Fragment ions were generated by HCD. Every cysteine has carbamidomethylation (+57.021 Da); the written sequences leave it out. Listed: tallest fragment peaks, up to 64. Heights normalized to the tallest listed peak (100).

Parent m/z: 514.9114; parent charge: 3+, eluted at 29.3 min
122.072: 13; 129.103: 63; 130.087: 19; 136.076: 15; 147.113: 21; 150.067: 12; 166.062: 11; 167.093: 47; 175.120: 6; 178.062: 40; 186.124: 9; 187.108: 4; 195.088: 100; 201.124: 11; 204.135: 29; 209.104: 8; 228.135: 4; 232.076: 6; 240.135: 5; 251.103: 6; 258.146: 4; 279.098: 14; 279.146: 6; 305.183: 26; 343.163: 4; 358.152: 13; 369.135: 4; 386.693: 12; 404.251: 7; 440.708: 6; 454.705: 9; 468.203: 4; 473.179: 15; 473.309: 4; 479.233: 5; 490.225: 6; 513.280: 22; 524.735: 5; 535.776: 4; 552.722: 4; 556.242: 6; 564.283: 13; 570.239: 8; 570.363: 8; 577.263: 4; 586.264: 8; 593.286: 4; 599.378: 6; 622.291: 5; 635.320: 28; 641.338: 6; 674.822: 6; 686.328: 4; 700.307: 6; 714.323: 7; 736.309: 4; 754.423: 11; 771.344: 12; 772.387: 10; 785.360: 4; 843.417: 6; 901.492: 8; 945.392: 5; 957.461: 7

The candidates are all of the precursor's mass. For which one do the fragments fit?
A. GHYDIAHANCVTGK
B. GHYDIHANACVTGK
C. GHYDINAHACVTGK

(C)
Count the b and y ions that match: 16 for A, 18 for B and 22 for C.

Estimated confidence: 0.99
Assignments: y1-H2O+ at 129.103; y1-NH3+ at 130.087; immonium Y at 136.076; y1+ at 147.113; a2+ at 167.093; y2-H2O+ at 186.124; y2-NH3+ at 187.108; b2+ at 195.088; internal VT at 201.124; y2+ at 204.135; internal AH at 209.104; internal IN at 228.135; internal AC at 232.076; internal VTG-H2O at 240.135; internal YD-CO at 251.103; internal VTG at 258.146; internal YD at 279.098; y3+ at 305.183; internal DIN at 343.163; b3+ at 358.152; internal HAC at 369.135; y7++ at 386.693; y4+ at 404.251; b8++ at 454.705; internal HACV at 468.203; b4+ at 473.179; y9++ at 479.233; b9++ at 490.225; y10++ at 535.776; y5+ at 564.283; b10++ at 570.239; b5+ at 586.264; y11++ at 593.286; y6+ at 635.320; y12++ at 674.822; b6+ at 700.307; b7+ at 771.344; y8+ at 843.417; y9+ at 957.461